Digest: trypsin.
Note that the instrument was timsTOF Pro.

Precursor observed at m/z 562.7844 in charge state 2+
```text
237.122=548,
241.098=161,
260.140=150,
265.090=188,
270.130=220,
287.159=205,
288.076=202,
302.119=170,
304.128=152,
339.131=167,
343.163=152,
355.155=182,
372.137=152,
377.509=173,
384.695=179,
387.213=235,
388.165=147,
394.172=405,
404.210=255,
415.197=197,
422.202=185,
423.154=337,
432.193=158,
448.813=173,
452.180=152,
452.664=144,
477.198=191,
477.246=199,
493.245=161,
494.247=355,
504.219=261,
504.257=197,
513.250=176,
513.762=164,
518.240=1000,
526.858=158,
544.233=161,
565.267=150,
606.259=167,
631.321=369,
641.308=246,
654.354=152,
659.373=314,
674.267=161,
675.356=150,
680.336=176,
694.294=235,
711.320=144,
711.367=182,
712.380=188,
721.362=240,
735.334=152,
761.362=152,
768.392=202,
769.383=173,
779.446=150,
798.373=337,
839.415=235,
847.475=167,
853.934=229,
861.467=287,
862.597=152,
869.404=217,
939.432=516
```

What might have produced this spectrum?
VWAHLPNC(+57.02)K
ID confidence: 99%
Other contenders: -

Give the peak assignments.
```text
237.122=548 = ?,
241.098=161 = ?,
260.140=150 = ?,
265.090=188 = ?,
270.130=220 = ?,
287.159=205 = ?,
288.076=202 = ?,
302.119=170 = ?,
304.128=152 = ?,
339.131=167 = ?,
343.163=152 = ?,
355.155=182 = ?,
372.137=152 = ?,
377.509=173 = ?,
384.695=179 = y6++,
387.213=235 = ?,
388.165=147 = ?,
394.172=405 = ?,
404.210=255 = ?,
415.197=197 = ?,
422.202=185 = ?,
423.154=337 = ?,
432.193=158 = ?,
448.813=173 = ?,
452.180=152 = ?,
452.664=144 = ?,
477.198=191 = ?,
477.246=199 = ?,
493.245=161 = ?,
494.247=355 = b4+,
504.219=261 = ?,
504.257=197 = ?,
513.250=176 = y8++,
513.762=164 = ?,
518.240=1000 = y4+,
526.858=158 = ?,
544.233=161 = ?,
565.267=150 = ?,
606.259=167 = ?,
631.321=369 = y5+,
641.308=246 = ?,
654.354=152 = ?,
659.373=314 = ?,
674.267=161 = ?,
675.356=150 = ?,
680.336=176 = ?,
694.294=235 = ?,
711.320=144 = ?,
711.367=182 = ?,
712.380=188 = ?,
721.362=240 = ?,
735.334=152 = ?,
761.362=152 = ?,
768.392=202 = y6+,
769.383=173 = ?,
779.446=150 = ?,
798.373=337 = ?,
839.415=235 = y7+,
847.475=167 = ?,
853.934=229 = ?,
861.467=287 = ?,
862.597=152 = ?,
869.404=217 = ?,
939.432=516 = ?
```

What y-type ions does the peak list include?
y4, y5, y6, y7 and y8.